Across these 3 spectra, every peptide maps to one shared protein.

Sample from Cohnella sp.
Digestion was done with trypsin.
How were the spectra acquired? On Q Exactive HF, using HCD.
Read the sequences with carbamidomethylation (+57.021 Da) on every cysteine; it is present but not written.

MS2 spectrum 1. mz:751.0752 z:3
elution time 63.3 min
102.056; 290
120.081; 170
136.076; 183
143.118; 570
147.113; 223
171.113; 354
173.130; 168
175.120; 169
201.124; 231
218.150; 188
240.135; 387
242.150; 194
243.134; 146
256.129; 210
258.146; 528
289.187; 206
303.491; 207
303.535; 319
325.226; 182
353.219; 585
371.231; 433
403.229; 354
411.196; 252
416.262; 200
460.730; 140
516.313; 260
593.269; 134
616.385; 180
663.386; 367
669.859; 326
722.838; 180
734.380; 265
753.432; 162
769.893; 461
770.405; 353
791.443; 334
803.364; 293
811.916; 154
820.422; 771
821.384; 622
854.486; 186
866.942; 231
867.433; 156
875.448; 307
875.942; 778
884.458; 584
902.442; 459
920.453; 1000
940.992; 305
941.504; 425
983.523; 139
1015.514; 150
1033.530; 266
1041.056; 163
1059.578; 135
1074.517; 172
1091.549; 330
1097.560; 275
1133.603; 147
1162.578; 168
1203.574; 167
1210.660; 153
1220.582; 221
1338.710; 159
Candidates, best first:
  GISLIQTAEGALNETHSILQR [99%]
Interpreted peaks: 175.12 -> y1, 416.26 -> y3, 616.39 -> y5, 753.43 -> y6, 854.49 -> y7, 983.52 -> y8, 1097.56 -> y9, 1210.66 -> y10, 1338.71 -> y12, 669.86 -> y12++, 734.38 -> y13++, 769.89 -> y14++, 820.42 -> y15++, 884.46 -> y16++, 940.99 -> y17++, 1041.06 -> y19++, 171.11 -> b2, 258.15 -> b3, 371.23 -> b4, 811.92 -> y15-NH3++, 875.45 -> y16-H2O++, 875.94 -> y16-NH3++, 240.14 -> b3-H2O, 353.22 -> b4-H2O, 143.12 -> a2, 173.13 -> internal IS-CO, 201.12 -> internal IS, 242.15 -> internal IQ, 102.06 -> Imm-E

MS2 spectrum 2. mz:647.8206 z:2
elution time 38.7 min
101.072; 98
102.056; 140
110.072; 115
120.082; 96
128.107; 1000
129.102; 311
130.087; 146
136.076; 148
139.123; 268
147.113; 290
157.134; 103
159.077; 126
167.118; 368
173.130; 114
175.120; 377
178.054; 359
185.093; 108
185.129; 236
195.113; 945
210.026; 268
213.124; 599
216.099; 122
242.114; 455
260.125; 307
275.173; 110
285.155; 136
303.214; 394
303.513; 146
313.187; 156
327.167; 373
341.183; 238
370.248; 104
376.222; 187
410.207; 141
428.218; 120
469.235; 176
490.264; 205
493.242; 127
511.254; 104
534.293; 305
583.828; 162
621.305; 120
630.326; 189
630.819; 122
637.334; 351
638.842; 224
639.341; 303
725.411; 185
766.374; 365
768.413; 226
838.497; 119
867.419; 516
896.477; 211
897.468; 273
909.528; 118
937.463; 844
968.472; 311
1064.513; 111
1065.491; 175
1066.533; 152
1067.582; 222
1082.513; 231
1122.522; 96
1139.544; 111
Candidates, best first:
  (ac)-IGNTTEFNTQK [90%]
Interpreted peaks: 147.11 -> y1, 275.17 -> y2, 376.22 -> y3, 490.26 -> y4, 637.33 -> y5, 766.37 -> y6, 867.42 -> y7, 968.47 -> y8, 1082.51 -> y9, 1139.54 -> y10, 213.12 -> b2, 327.17 -> b3, 428.22 -> b4, 129.10 -> y1-H2O, 130.09 -> y1-NH3, 1064.51 -> y9-H2O, 1065.49 -> y9-NH3, 1122.52 -> y10-NH3, 195.11 -> b2-H2O, 410.21 -> b4-H2O, 511.25 -> b5-H2O, 128.11 -> a1, 185.13 -> a2, 216.10 -> internal NT, 101.07 -> Imm-Q, 102.06 -> Imm-E, 120.08 -> Imm-F

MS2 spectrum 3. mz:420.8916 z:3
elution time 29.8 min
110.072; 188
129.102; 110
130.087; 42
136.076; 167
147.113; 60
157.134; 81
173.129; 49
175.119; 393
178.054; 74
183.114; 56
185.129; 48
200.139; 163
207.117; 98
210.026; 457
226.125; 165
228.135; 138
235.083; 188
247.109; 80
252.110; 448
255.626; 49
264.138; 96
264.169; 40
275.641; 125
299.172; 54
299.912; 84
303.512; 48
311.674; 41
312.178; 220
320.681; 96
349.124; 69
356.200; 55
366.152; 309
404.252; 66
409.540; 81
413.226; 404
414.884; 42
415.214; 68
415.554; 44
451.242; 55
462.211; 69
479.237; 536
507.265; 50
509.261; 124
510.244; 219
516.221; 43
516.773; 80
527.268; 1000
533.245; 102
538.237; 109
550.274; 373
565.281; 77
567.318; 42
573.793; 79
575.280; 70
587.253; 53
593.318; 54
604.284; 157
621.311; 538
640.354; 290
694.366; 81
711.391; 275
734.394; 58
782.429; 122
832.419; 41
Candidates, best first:
  NHNIAALNTHR [99%]
Interpreted peaks: 175.12 -> y1, 312.18 -> y2, 413.23 -> y3, 207.12 -> y3++, 527.27 -> y4, 264.14 -> y4++, 640.35 -> y5, 320.68 -> y5++, 711.39 -> y6, 356.20 -> y6++, 782.43 -> y7, 252.11 -> b2, 366.15 -> b3, 479.24 -> b4, 550.27 -> b5, 275.64 -> b5++, 621.31 -> b6, 734.39 -> b7, 509.26 -> y4-H2O, 510.24 -> y4-NH3, 255.63 -> y4-NH3++, 311.67 -> y5-H2O++, 694.37 -> y6-NH3, 235.08 -> b2-NH3, 349.12 -> b3-NH3, 462.21 -> b4-NH3, 533.25 -> b5-NH3, 604.28 -> b6-NH3, 451.24 -> a4, 593.32 -> a6, 414.88 -> prec-H2O+++, 415.21 -> prec-NH3+++, 157.13 -> internal IA-CO, 185.13 -> internal IA, 200.14 -> internal NI-CO, 228.14 -> internal NI, 299.17 -> internal NIA, 110.07 -> Imm-H

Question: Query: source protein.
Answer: Flagellin (KB449_35815, A0ABT6TU15, Cohnella hashimotonis).

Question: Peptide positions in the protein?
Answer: NHNIAALNTHR (4-14), GISLIQTAEGALNETHSILQR (69-89), IGNTTEFNTQK (124-134).

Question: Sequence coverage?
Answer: 43 of 538 amino acid residues (8%).